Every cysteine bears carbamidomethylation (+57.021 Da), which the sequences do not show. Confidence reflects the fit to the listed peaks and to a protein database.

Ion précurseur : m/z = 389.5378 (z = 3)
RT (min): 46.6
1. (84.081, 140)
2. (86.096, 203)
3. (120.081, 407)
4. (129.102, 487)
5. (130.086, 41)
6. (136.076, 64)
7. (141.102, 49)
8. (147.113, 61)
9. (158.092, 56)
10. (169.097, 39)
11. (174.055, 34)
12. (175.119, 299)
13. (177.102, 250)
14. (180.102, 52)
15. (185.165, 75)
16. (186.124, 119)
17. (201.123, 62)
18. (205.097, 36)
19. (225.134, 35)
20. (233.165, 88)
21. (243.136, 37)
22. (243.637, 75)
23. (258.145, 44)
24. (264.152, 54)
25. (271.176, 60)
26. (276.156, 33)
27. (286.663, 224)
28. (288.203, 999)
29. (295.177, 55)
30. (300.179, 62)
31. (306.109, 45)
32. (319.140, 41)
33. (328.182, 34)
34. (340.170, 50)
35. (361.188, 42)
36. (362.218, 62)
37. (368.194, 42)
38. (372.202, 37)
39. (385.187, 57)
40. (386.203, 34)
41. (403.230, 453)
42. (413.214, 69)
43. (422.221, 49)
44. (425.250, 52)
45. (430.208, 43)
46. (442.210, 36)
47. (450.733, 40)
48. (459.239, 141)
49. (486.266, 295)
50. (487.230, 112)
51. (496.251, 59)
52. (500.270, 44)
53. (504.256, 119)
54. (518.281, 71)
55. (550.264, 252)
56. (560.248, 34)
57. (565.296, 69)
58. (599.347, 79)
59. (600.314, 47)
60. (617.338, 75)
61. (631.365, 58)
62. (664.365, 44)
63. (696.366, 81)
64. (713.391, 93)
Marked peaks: {"y1": 175.119, "y2": 288.203, "y3": 403.230, "y4": 550.264, "b2": 186.124, "b5": 504.256, "b6": 617.338, "y1-NH3": 158.092, "y2-NH3": 271.176, "y3-NH3": 386.203, "y4-CH4SO": 486.266, "y5-CH4SO": 599.347, "y6-CH4SO": 713.391, "b2-NH3": 169.097, "b3-H2O": 225.134, "b4-H2O": 372.202, "b5-NH3": 487.230, "b6-NH3": 600.314, "int(GF-CO)": 177.102, "int(GF)": 205.097, "int(GFN)": 319.140, "imm(K-NH3)": 84.081, "imm(L/I)": 86.096, "imm(F)": 120.081}
Candidate: GKGFNLM[Oxidation]DLR
Conf.: almost certain, 98%
Modifications: oxidation on M7
Calculated monoisotopic mass: 1165.5914 Da
Precursor mass error: +0.2 ppm
Bonds covered: 6 of 9
Measured neutral mass: 1165.592 Da
Order taken from the database: G1-K2, G3-N5

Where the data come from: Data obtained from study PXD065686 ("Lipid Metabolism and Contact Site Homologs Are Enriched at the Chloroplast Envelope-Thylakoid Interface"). Sample organism: Lathyrus oleraceus. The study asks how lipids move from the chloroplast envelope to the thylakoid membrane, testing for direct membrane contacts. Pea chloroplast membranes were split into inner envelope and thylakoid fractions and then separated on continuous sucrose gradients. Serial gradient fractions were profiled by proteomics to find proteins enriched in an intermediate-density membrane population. Pea chloroplasts were lysed, and membranes were separated on discontinuous then continuous sucrose gradients. Fractions were TCA-precipitated, gel-loaded and digested in-gel with trypsin. Peptides were run by nano-LC-MS/MS on a CSH C18 column with an Orbitrap Eclipse and searched with Mascot. Experimental condition: material: chloroplast membrane fraction; extract: sucrose gradient membrane fraction, in-gel tryptic digest. Proteolytic enzyme: trypsin. MS/MS acquired on Orbitrap Eclipse.